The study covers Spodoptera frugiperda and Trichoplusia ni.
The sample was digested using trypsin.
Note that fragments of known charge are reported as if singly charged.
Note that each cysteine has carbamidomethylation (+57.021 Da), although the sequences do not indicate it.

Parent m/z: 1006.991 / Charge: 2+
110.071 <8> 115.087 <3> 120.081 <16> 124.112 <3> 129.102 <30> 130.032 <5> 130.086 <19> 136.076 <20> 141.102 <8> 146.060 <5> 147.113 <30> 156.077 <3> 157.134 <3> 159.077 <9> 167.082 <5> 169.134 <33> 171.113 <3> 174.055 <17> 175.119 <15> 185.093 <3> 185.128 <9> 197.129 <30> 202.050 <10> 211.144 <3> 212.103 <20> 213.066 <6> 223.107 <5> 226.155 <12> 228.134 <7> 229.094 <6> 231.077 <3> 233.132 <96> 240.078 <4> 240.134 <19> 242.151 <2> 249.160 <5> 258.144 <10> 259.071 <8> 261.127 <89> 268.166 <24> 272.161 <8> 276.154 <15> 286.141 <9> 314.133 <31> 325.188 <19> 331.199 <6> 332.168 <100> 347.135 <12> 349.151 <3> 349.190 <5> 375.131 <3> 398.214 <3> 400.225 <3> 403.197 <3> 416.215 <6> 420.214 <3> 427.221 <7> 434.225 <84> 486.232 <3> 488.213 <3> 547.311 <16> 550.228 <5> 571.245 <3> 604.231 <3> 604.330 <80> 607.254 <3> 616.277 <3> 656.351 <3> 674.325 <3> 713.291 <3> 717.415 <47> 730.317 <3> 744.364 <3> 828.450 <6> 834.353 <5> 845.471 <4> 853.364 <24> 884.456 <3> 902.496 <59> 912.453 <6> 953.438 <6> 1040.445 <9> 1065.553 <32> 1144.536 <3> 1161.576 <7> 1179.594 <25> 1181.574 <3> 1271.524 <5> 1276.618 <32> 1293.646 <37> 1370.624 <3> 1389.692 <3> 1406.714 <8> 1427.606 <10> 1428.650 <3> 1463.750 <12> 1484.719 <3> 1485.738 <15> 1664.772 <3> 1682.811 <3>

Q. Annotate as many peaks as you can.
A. y1-18 at 129.102, y1-17 at 130.086, Y immonium at 136.076, y1 at 147.113, internal LA-28 at 157.134, internal TG at 159.077, internal GL at 171.113, internal LA at 185.128, b2-64 at 197.129, internal LN at 228.134, internal NN at 229.094, a2 at 233.132, internal QL at 242.151, y2-18 at 258.144, b2 at 261.127, b3-64 at 268.166, internal GIT at 272.161, y2 at 276.154, b3 at 332.168, internal AW[+31.9898]G at 347.135, internal YGQ at 349.151, internal LAW[+31.9898] at 403.197, y4-18 at 416.215, y4 at 434.225, b4-64 at 486.232, y5 at 547.311, b4 at 550.228, y6 at 604.330, b5 at 607.254, y7 at 717.415, y8-17 at 828.450, y8 at 845.471, y9 at 902.496, y10 at 1065.553, y11-18 at 1161.576, y11 at 1179.594, y12-17 at 1276.618, y12 at 1293.646, y13-17 at 1389.692, y13 at 1406.714, y14 at 1463.750, y15-17 at 1664.772

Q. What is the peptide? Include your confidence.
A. M[+15.9949]LAW[+31.9898]GLNNYGQLGITGEK
P(correct): 0.90

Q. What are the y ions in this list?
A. y1, y2, y4, y5, y6, y7, y8, y9, y10, y11, y12, y13 and y14.

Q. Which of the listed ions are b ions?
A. b2, b3, b4 and b5.